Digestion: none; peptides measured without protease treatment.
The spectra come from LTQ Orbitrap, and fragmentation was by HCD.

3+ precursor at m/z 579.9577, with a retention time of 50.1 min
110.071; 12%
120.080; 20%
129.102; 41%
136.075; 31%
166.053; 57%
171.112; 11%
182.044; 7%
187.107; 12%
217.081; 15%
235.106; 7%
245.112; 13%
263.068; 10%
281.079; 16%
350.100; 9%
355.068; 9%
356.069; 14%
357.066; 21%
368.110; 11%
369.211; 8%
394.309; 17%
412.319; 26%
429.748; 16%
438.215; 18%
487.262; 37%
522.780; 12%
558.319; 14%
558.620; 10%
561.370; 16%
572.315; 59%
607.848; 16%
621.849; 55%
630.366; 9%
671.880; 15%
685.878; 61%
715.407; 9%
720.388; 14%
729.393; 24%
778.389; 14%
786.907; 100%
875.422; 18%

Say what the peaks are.
- 120.08: immonium F
- 166.05: y1
- 171.11: IG internal
- 217.08: y2-CH4SO
- 263.07: y2-H2O
- 281.08: y2
- 350.10: y3-H2O
- 368.11: y3
- 429.75: b7++
- 487.26: b8++
- 522.78: b9++
- 558.62: prec-CH4SO+++
- 572.32: b10++
- 621.85: b11++
- 685.88: b12++
- 720.39: b13-H2O++
- 729.39: b13++
- 778.39: b14-NH3++
- 786.91: b14++

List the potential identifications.
LIGRRFDDAVVQSDM[Oxidation], probability 0.98